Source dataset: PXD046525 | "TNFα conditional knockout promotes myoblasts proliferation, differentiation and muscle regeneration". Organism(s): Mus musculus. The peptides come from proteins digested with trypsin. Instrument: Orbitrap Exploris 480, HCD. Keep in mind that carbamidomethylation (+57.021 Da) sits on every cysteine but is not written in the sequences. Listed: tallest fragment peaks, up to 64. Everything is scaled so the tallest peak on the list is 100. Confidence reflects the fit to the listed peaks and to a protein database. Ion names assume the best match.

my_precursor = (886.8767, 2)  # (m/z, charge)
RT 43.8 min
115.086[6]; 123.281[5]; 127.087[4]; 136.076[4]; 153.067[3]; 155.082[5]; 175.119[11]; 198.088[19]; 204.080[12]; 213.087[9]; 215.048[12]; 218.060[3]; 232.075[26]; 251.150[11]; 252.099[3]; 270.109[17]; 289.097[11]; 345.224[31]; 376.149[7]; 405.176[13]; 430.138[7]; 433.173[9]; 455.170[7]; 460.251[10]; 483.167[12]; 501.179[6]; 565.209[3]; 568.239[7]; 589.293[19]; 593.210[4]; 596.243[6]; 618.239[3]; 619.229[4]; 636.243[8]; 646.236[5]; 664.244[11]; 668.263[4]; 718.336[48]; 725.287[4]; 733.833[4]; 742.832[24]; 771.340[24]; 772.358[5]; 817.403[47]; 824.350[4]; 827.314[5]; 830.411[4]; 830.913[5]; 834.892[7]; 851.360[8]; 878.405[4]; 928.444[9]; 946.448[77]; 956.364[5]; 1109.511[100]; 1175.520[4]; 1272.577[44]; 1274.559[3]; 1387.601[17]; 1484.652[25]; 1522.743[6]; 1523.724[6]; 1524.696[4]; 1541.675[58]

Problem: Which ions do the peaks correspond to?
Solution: [(127.087, "int(GP-CO)"), (136.076, "immonium Y"), (155.082, "int(GP)"), (175.119, "y1"), (204.080, "a2"), (213.087, "int(PD)"), (218.060, "int(CG)"), (232.075, "b2"), (270.109, "int(GPD)"), (289.097, "b3"), (345.224, "y3"), (376.149, "int(PDY)"), (430.138, "int(CGPD)"), (433.173, "int(GPDY)"), (460.251, "y4"), (483.167, "b5-H2O"), (501.179, "b5"), (589.293, "y5"), (636.243, "a6"), (646.236, "b6-H2O"), (664.244, "b6"), (718.336, "y6"), (733.833, "y12-H2O++"), (742.832, "y12++"), (771.340, "y13++"), (817.403, "y7"), (851.360, "y14++"), (928.444, "y8-H2O"), (946.448, "y8"), (1109.511, "y9"), (1272.577, "y10"), (1387.601, "y11"), (1484.652, "y12"), (1541.675, "y13")]

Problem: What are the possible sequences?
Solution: ACGPDYYEVEEDGIR 99%

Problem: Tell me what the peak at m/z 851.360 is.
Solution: Peak m/z 851.360 -> y14++: the last 14 residues (CGPDYYEVEEDGIR), charge 2+.

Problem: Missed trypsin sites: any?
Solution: There are none.